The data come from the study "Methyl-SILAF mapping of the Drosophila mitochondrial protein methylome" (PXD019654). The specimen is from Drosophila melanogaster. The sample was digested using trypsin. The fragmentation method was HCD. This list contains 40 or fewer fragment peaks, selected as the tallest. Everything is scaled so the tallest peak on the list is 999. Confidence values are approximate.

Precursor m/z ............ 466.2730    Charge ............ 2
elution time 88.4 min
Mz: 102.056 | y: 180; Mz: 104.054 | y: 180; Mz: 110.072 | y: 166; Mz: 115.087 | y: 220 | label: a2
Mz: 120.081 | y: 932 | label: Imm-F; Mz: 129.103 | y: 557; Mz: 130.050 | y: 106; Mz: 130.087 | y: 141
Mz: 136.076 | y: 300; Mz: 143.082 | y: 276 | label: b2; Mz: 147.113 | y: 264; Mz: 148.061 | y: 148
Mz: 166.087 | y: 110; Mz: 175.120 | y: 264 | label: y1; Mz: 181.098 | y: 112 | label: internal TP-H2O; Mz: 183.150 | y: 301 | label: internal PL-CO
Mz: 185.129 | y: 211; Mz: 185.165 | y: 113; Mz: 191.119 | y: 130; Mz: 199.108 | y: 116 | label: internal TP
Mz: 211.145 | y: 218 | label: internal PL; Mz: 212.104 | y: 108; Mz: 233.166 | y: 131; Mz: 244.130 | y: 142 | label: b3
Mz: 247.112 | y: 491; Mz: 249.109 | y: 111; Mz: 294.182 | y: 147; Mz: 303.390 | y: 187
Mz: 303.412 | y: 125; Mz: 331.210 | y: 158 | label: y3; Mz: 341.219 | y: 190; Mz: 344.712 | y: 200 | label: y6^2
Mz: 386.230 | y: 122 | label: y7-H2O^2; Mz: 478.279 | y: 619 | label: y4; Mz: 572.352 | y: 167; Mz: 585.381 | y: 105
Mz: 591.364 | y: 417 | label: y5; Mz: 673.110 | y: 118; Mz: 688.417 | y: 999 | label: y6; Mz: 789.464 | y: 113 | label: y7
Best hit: AATPLFGVR [almost certain, 99%]
Molecular formula: C43H70N12O11
Intensity explained: 54%
Bond coverage: 6 of 8
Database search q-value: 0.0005
Observed mass: 930.531 Da
Residues whose order the peaks leave open: G7-V8